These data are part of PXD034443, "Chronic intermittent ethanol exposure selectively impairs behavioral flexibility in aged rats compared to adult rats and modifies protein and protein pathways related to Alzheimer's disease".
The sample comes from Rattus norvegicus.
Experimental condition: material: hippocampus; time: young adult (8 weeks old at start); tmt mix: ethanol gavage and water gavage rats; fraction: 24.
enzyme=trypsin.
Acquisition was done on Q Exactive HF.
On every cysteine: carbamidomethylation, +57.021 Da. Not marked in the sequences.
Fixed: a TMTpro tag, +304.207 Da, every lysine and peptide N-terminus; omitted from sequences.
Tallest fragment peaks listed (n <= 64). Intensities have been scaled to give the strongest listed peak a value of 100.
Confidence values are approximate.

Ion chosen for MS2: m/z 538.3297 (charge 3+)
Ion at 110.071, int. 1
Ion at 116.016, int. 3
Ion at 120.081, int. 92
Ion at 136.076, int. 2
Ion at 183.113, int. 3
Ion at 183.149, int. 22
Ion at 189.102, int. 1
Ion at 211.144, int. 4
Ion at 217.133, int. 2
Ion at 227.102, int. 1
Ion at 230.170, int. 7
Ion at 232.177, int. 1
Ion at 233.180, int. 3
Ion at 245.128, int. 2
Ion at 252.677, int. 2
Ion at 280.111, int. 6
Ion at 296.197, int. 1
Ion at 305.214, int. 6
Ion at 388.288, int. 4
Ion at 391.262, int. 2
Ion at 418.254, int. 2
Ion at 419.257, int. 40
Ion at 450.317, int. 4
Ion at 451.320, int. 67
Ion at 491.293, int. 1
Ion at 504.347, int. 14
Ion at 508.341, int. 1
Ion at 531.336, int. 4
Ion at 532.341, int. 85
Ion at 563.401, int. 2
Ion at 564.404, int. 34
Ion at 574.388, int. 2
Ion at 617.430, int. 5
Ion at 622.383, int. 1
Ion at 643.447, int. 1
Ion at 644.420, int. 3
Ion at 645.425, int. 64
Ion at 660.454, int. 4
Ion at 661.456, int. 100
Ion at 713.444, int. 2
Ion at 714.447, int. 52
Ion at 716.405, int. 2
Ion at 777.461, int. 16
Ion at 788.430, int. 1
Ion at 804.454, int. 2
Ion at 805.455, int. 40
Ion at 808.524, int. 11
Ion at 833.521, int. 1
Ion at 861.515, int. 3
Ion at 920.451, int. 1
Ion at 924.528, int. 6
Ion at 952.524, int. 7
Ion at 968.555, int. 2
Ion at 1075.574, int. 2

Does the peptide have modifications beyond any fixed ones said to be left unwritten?
No, there is none to report.

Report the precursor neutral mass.
First m/z − 1.00728, then × 3: 1611.967 Da.

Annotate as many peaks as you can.
451.320 y1; 564.404 y2; 661.456 y3; 808.524 y4; 968.555 y5; 419.257 b1; 532.341 b2; 645.425 b3; 805.455 b4; 952.524 b5; 643.447 y3-H2O; 788.430 b4-NH3; 391.262 a1; 504.347 a2; 617.430 a3; 777.461 a4; 924.528 a5; 183.149 int PI-CO; 211.144 int PI; 217.133 int FP-CO; 245.128 int FP; 120.081 imm. F; 305.214 intact tag

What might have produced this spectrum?
NILCFPIK
Confidence: confident
Alternatives: none